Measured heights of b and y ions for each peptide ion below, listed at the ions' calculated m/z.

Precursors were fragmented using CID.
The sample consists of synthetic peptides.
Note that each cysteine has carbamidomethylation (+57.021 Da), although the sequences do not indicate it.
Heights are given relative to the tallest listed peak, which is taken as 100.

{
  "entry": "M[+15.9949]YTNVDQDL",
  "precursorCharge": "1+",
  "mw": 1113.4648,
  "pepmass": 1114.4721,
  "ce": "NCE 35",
  "peak_mz": [625.265,983.378,868.351,804.373,740.292,703.326,526.197,490.214,589.283,412.154,967.437,375.187],
  "abundance": [100.0,98.0,47.0,44.0,40.0,18.0,15.0,6.0,5.0,4.0,3.0,2.0],
  "label": ["b5","b8","b7","y7","b6","y6","b4","y4","y5","b3","y8","y3"]
}

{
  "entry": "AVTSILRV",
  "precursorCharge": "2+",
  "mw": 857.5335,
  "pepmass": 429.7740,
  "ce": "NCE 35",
  "peak_mz": [688.435,371.235,387.271,741.462,171.113,344.721,472.277,587.388,272.160,274.187,500.355,585.361,359.193],
  "abundance": [100.0,68.0,56.0,36.0,32.0,32.0,28.0,20.0,12.0,12.0,12.0,8.0,4.0],
  "label": ["y6","b7^2+","y3","b7","b2","y6^2+","b5","y5","b3","y2","y4","b6","b4"]
}

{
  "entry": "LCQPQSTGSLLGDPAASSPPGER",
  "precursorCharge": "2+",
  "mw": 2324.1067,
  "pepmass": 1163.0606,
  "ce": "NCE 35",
  "peak_mz": [1357.642,968.480,1140.528,962.474,555.289,1253.612,729.353,1083.506,800.390,1510.750,642.321,1770.833,1026.503,1072.509,1185.593,1366.696,1596.769,1453.728,815.372,959.425,1525.732,1683.801,1698.829,1454.694,1923.941,871.427,1106.519,1242.615,872.393,1611.797,402.181,458.236,627.292,683.852,714.324,849.918,913.948,806.402,1867.885],
  "abundance": [100.0,92.6,58.9,54.7,40.0,26.3,22.1,20.0,16.8,16.8,15.8,14.7,13.7,12.6,11.6,11.6,10.5,8.4,7.4,7.4,7.4,7.4,7.4,6.3,6.3,5.3,5.3,5.3,4.2,4.2,3.2,3.2,3.2,2.1,2.1,2.1,2.1,1.1,1.1],
  "label": ["b13","y10","y12","y20^2+","y5","y13","y7","y11","y8","y16","y6","b18","y21^2+","b10","b11","y14","b16","y15","b7","b9","b15","b17","y18","b14","y20","y9","y22^2+","b12","b8","y17","b3","y4","b5","y14^2+","b6","y18^2+","y19^2+","y17^2+","b19"]
}

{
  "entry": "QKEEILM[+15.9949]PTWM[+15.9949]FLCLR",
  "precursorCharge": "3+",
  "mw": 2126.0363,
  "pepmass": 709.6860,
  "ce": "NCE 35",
  "peak_mz": [620.304,693.822,888.450,855.422,1239.601,628.330,871.427,448.234,840.412,521.254,1041.501,636.818,741.414,561.318,750.364,543.779,806.906,428.214,920.428,444.728,515.246,976.970,493.255,571.778,783.870,935.949,288.203,354.697,371.211,999.996,1086.550,1272.629,386.203],
  "abundance": [100.0,50.0,29.7,25.0,23.4,21.9,21.9,18.8,18.8,17.2,15.6,14.1,14.1,12.5,12.5,10.9,10.9,7.8,7.8,6.2,6.2,6.2,4.7,4.7,4.7,4.7,3.1,3.1,3.1,3.1,3.1,3.1,1.6],
  "label": ["y9^2+","y10^2+","b7","y6","y9","b5","y13^2+","y3","b13^2+","y7^2+","y7","b10^2+","b6","y4","y11^2+","b9^2+","y12^2+","y6^2+","b14^2+","b7^2+","b4","b15^2+","b8^2+","y8^2+","b12^2+","y14^2+","y2","y5^2+","b6^2+","y15^2+","b9","b10","b3"]
}

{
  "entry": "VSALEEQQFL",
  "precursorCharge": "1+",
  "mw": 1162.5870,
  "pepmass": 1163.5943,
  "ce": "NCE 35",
  "peak_mz": [1032.500,885.431,757.373,629.314,977.494,906.457,500.271,535.287,664.330,793.373,1064.526],
  "abundance": [100.0,52.0,23.0,8.0,7.0,5.0,4.0,4.0,3.0,3.0,2.0],
  "label": ["b9","b8","b7","b6","y8","y7","b5","y4","y5","y6","y9"]
}

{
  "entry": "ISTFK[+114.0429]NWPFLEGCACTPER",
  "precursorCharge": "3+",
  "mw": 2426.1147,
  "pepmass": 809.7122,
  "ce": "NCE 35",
  "peak_mz": [718.818,950.382,662.293,733.330,991.500,1079.424,401.214,674.856,893.360,868.880,691.377,502.262,739.377,989.949,618.314,767.888,883.422,1013.961,670.292,596.758,1063.483,963.437,1114.007,447.184,1157.523,540.216,1127.009,1062.488,1192.509,1088.552,475.695,847.903,403.214,496.253,1235.621,1348.705,1339.577,346.192,449.239,1477.747,304.162,1436.630,302.171,331.650,367.169,1534.769],
  "abundance": [100.0,84.0,62.0,60.0,57.0,43.0,33.0,31.0,29.0,26.0,25.0,24.0,24.0,23.0,22.0,20.0,20.0,20.0,19.0,17.0,17.0,16.0,15.0,13.0,13.0,12.0,12.0,10.0,10.0,9.0,8.0,8.0,7.0,7.0,7.0,7.0,6.0,5.0,5.0,5.0,4.0,4.0,2.0,2.0,2.0,1.0],
  "label": ["y12^2+","y8","y5","y6","b7","y9","y3","b10^2+","y7","y14^2+","b5","y4","b11^2+","y15^2+","b9^2+","b12^2+","b14^2+","b16^2+","y11^2+","y10^2+","y16^2+","b15^2+","y17^2+","y7^2+","y18^2+","y9^2+","b18^2+","b17^2+","y10","b8","y8^2+","b13^2+","b6^2+","b7^2+","b9","b10","y11","b5^2+","b4","b11","y2","y12","b3","y5^2+","y6^2+","b12"]
}

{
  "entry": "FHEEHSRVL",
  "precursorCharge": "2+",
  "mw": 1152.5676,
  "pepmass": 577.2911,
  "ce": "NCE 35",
  "peak_mz": [869.448,285.135,511.744,503.757,462.210,740.405,611.362,414.177,474.303,543.220,680.279,387.271,767.311,231.170,384.159,435.227,923.412],
  "abundance": [100.0,67.0,64.0,62.0,52.0,31.0,27.0,23.0,21.0,15.0,11.0,7.0,3.0,2.0,2.0,2.0,2.0],
  "label": ["y7","b2","b8^2+","y8^2+","b7^2+","y6","y5","b3","y4","b4","b5","y3","b6","y2","b6^2+","y7^2+","b7"]
}

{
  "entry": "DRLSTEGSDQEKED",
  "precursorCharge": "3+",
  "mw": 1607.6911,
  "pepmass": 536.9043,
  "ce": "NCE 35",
  "peak_mz": [738.334,520.225,673.813,609.765,481.215,454.186,391.182,702.342,472.251,518.707,423.701,648.284,846.395,382.159,425.675,351.674,759.363,763.310,907.364,263.087,573.299,380.185,545.244,272.135,324.645,569.231,669.289],
  "abundance": [100.0,33.0,23.0,15.0,12.0,11.0,10.0,9.0,7.0,7.0,6.0,6.0,6.0,5.0,5.0,4.0,4.0,4.0,4.0,3.0,3.0,2.0,2.0,1.0,1.0,1.0,1.0],
  "label": ["b13^2+","y4","b12^2+","b11^2+","b9^2+","y8^2+","y3","b6","b4","y9^2+","b8^2+","y5","b8","y6^2+","y7^2+","b6^2+","b7","y6","y8","y2","b5","b7^2+","b10^2+","b2","y5^2+","y10^2+","y12^2+"]
}

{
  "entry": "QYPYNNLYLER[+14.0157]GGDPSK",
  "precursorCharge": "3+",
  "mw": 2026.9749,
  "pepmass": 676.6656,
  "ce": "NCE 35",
  "peak_mz": [868.934,331.198,849.400,738.876,568.291,820.407,292.129,624.833,486.759,365.696,763.375,941.442],
  "abundance": [100.0,25.3,7.2,6.0,4.8,4.8,3.6,3.6,2.4,1.2,1.2,1.2],
  "label": ["y15^2+","y3","b14^2+","y13^2+","y10^2+","y14^2+","b2","y11^2+","y9^2+","y7^2+","b12^2+","b16^2+"]
}

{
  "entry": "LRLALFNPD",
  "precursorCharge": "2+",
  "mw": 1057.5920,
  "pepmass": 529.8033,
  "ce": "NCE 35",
  "peak_mz": [828.509,231.098,714.466,345.140,567.398,463.285,454.314,492.209,605.293,414.758,789.414,270.192],
  "abundance": [100.0,80.0,30.0,21.0,12.0,9.0,7.0,7.0,4.0,3.0,3.0,2.0],
  "label": ["b7","y2","b6","y3","b5","b8^2+","b4","y4","y5","b7^2+","y7","b2"]
}

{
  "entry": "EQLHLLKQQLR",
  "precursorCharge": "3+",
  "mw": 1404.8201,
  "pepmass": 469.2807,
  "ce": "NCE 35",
  "peak_mz": [574.867,449.795,518.325,544.320],
  "abundance": [100.0,50.0,50.0,25.0],
  "label": ["y9^2+","y7^2+","y8^2+","y4"]
}